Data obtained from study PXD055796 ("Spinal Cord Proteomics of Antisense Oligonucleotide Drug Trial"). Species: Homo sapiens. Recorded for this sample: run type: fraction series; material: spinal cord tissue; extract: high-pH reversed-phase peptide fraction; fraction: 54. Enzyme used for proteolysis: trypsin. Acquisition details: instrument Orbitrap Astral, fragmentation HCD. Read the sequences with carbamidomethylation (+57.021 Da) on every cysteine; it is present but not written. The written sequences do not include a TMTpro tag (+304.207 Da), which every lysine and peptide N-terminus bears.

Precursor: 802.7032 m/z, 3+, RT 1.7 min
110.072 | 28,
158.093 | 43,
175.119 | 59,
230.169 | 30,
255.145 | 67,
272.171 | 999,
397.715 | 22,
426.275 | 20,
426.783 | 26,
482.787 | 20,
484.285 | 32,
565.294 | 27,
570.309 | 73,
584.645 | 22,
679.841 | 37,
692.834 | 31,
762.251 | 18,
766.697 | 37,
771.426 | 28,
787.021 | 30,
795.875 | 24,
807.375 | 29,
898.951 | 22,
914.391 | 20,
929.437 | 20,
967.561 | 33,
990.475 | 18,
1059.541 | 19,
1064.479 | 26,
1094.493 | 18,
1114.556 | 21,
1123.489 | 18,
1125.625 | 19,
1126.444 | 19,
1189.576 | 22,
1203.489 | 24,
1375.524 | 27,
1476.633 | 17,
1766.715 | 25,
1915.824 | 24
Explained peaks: y1 (175.119), y2 (272.171), b2^2 (426.783), b3 (967.561), b3^2 (484.285), b5^2 (570.309), b9^2 (795.875), y1-17 (158.093), y2-17 (255.145), y12-64 (1203.489), y14-64 (1375.524), b13-17 (1915.824)
Rank 1: KDDGDSM(ox)CGGPGMSDPR (moderate); else KDDGDSMCGGPGM(ox)SDPR (very weak)
Protein match: CLIP-associating protein 2 (CLASP2, O75122) | Species: Homo sapiens